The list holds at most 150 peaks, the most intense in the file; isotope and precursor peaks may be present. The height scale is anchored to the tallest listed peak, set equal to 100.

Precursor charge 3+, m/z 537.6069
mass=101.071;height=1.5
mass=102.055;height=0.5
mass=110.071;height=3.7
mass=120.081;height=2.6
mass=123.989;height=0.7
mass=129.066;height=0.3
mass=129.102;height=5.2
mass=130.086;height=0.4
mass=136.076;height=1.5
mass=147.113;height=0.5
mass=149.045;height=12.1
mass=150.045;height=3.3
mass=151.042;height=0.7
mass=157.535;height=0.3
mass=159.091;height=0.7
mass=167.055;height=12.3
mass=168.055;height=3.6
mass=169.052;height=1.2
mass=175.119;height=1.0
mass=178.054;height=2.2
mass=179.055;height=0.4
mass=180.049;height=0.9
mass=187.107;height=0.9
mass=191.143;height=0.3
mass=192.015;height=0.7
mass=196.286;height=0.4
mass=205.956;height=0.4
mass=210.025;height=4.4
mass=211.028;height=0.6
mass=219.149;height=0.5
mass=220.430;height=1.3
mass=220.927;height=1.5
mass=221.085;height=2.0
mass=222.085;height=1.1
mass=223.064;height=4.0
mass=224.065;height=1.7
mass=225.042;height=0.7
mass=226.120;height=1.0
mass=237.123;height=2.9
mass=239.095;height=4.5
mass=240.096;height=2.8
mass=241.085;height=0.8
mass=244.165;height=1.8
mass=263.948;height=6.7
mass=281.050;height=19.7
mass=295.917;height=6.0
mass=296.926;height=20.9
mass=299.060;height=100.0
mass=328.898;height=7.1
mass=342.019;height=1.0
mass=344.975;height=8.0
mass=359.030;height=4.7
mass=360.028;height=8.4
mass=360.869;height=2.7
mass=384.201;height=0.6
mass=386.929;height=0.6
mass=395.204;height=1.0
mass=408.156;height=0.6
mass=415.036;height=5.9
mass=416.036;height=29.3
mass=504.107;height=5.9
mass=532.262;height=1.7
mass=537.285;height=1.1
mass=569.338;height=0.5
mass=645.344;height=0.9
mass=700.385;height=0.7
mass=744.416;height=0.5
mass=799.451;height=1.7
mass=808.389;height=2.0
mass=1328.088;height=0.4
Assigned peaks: 175.119 (y1+ +R), 395.204 (y3+ +YG), 532.262 (y4+ +H), 645.344 (y5+ +L), 744.416 (y6+ +V), 384.201 (b3+ +VFH), 219.149 (a2+), 101.071 (Imm-Q), 102.055 (Imm-E), 110.071 (Imm-H), 120.081 (Imm-F), 136.076 (Imm-Y)
Putative peptide: VFHEEPQVLHYGR (prob. 0.60)
Observed mass: 1609.799 Da

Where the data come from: The enzyme used for digestion was trypsin. Mass spectrometer used: Orbitrap Fusion. Peaks come from MaxQuant's processed lists, in which most multiply charged fragments are given as 1+.